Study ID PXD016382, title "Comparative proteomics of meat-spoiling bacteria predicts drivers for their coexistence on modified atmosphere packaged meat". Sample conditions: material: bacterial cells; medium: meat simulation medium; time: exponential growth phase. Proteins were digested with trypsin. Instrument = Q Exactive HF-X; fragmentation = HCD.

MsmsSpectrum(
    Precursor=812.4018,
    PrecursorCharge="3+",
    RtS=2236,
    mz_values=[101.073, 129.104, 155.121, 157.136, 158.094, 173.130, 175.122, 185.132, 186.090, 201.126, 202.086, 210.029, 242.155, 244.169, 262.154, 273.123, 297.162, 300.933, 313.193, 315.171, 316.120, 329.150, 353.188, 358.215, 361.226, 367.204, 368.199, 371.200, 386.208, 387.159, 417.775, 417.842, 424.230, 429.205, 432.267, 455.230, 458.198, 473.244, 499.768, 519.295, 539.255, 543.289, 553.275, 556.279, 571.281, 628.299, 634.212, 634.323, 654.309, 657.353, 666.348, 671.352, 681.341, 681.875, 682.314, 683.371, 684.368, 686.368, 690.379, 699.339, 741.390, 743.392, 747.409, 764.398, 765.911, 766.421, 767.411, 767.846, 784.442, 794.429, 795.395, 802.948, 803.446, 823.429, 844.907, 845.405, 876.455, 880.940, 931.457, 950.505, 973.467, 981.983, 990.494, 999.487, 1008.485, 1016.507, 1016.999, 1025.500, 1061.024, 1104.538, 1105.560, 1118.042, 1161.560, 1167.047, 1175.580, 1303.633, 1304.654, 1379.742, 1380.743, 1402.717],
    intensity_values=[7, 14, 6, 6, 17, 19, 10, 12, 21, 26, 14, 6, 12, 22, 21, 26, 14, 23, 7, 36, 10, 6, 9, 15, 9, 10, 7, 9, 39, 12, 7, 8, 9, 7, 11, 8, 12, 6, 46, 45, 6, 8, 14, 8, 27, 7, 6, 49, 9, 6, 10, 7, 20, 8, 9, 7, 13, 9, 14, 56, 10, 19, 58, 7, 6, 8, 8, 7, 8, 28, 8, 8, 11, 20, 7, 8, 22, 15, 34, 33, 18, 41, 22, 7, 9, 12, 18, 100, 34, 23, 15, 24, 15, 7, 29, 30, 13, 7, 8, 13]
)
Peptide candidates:
  LSNASTTDDKVQANNELDSAVSR, 99%
PTMs: none; Elemental formula: C97H163N31O42; Mass error: +10.8 ppm
Identified fragments:
y19 2+ 1025.500
y7 747.409
y6 634.323
y5 519.295
y18 2+ 981.983
b4 386.208
b3 315.171
y17 2+ 931.457
y20 2+ 1061.024
y12 1303.633
y11 1175.580
int. SNA 273.123
b2 201.126
y21 2+ 1118.042
y10 1104.538
y9 990.494
y8 876.455
y2 262.154
int. NA 186.090
y15 2+ 823.429
a2 173.130
y9-NH3 973.467
y19-NH3 2+ 1016.999
y1-NH3 158.094
a4 358.215
y16 2+ 880.940
y22 2+ 1161.560
b3-H2O 297.162
int. SN 202.086
y13 1402.717
y19-H2O 2+ 1016.507
y4 432.267
y1 175.122
y3 361.226
b5-H2O 455.230
b16 2+ M+1 845.405
b6-H2O 556.279
immonium Q 101.073
b4-H2O 368.199
b16 2+ 844.907
y14 2+ 765.911
b5 473.244